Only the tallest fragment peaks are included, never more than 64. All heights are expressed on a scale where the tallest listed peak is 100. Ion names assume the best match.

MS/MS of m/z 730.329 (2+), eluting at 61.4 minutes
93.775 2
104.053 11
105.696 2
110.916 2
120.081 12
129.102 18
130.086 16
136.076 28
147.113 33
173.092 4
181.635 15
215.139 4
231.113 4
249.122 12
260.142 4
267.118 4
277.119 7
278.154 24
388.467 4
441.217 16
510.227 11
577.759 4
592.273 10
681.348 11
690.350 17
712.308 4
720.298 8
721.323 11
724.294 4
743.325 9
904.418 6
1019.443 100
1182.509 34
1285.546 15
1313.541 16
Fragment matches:
y1 147.113
y2 278.154
y3 441.217
y10++ 592.273
b2 277.119
b6 720.298
b8 904.418
b9 1019.443
b9++ 510.227
b10 1182.509
b11 1313.541
y1-H2O 129.102
y1-NH3 130.086
y2-H2O 260.142
a2 249.122
a11 1285.546
parent-H2O++ 721.323
immonium M 104.053
immonium F 120.081
immonium Y 136.076
First choice: FEGDRDLADYMK (very high, 99%)
Mods: none | Theoretical neutral mass: 1458.6449 Da | Bonds covered: 6 of 11 | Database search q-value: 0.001 | Order not fixed by the main ion series: F1-E2, G3-D6, L7-A8

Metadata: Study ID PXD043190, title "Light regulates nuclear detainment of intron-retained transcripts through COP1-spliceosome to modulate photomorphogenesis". This one is from Arabidopsis thaliana. The study asks how light and the E3 ligase COP1 control intron retention and nuclear detainment of intron-retained transcripts through the spliceosome during Arabidopsis seedling photomorphogenesis. For this proteomics part, tagged dominant cop1-6 suppressor proteins (DCS1–DCS6) were immunoprecipitated from overexpression lines, and co-purified proteins were identified to define the DCS interactomes and their links to the spliceosome. The sample: genotype: DCS3 overexpression (HA tag); treatment: immunoprecipitation bait DCS3 (HA tag). Peptides were generated by digestion with trypsin. Acquisition: HCD on Orbitrap Fusion.